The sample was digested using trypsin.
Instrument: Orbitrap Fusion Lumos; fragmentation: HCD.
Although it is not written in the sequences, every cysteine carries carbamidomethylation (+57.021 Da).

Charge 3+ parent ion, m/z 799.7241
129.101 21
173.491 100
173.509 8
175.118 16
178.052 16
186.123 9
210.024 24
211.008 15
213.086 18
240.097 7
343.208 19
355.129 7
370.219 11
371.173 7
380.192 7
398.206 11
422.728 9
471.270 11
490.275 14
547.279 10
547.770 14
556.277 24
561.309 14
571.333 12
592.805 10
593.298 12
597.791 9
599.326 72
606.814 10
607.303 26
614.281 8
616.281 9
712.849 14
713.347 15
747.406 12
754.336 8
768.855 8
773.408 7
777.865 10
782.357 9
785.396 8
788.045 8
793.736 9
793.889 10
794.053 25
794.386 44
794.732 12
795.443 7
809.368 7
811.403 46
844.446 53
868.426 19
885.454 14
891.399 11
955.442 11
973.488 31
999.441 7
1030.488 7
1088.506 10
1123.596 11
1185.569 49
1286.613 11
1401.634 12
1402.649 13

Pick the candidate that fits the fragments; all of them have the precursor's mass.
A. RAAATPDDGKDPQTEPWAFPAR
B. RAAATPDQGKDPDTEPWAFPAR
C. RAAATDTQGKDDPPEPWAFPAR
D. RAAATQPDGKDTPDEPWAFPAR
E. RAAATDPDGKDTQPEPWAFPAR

D, sequence RAAATQPDGKDTPDEPWAFPAR. Matches (b and y ions) = 11 for A, 17 for B, 11 for C, 22 for D and 11 for E.

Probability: 0.99
Fragment matches:
- y1, 175.12
- internal GK, 186.12
- internal PD, 213.09
- y3, 343.21
- b4, 370.22
- internal ATQP, 398.21
- y7++, 422.73
- b5, 471.27
- y4, 490.28
- b11-H2O++, 547.28
- b11-NH3++, 547.77
- b11++, 556.28
- y5, 561.31
- a6, 571.33
- y10++, 593.30
- b12-H2O++, 597.79
- b6, 599.33
- b12++, 606.81
- internal PDGKDT, 614.28
- b14++, 712.85
- b14++ isotope, 713.35
- y6, 747.41
- b15-NH3++, 768.86
- p-H2O+++, 793.74
- y14++, 793.89
- p-NH3+++, 794.05
- b8-NH3, 794.39
- b8, 811.40
- y7, 844.45
- b9, 868.43
- y16-NH3++, 891.40
- y17-NH3++, 955.44
- y8, 973.49
- y9, 1088.51
- y10, 1185.57
- y11, 1286.61
- y12, 1401.63
- y12 isotope, 1402.65